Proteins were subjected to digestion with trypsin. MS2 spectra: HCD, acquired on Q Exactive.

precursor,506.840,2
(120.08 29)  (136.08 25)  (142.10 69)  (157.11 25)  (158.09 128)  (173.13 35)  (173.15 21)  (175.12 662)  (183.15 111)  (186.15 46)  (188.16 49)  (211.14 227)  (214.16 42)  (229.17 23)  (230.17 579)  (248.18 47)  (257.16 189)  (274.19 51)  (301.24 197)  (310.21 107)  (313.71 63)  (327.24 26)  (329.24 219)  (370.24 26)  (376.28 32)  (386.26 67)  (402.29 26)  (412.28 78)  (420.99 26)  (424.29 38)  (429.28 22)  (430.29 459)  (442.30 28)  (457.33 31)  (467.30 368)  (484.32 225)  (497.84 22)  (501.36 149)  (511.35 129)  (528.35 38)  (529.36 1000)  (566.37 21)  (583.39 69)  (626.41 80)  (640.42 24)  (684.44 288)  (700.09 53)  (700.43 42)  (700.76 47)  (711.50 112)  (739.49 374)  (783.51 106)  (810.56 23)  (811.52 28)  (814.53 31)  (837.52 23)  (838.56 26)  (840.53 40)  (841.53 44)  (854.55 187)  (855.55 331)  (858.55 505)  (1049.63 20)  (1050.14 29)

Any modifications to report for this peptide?
Yes. To be listed: a TMT 6/10/11-plex tag on the N-terminus.

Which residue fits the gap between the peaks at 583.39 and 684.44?
Peak-to-peak difference 101.05; matches threonine (T), residue mass 101.05.

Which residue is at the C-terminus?
R = arginine.

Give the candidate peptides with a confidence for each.
(tmt)-VTVPLVR
Est. probability: 99%
Alternative assignments: -

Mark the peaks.
157.11 y1-H2O; 158.09 y1-NH3; 175.12 y1; 183.15 int. PL-CO; 211.14 int. PL; 230.17 whole tag; 257.16 y2-NH3; 274.19 y2; 301.24 a1; 310.21 int. VPL; 329.24 b1; 370.24 y3-NH3; 402.29 a2; 412.28 b2-H2O; 430.29 b2; 467.30 y4-NH3; 484.32 y4; 497.84 precursor-H2O^2+; 501.36 a3; 511.35 b3-H2O; 529.36 b3; 566.37 y5-NH3; 583.39 y5; 626.41 b4; 684.44 y6; 711.50 a5; 739.49 b5; 810.56 a6; 838.56 b6

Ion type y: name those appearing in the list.
y1, y2, y4, y5 and y6.

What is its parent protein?
RNA-binding protein Raly (RALY, Q9UKM9), residues 150 to 156.

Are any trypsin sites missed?
The peptide contains none.

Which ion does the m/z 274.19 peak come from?
Ion y2 is the peak at m/z 274.19: the last 2 residues (VR), charge 1+.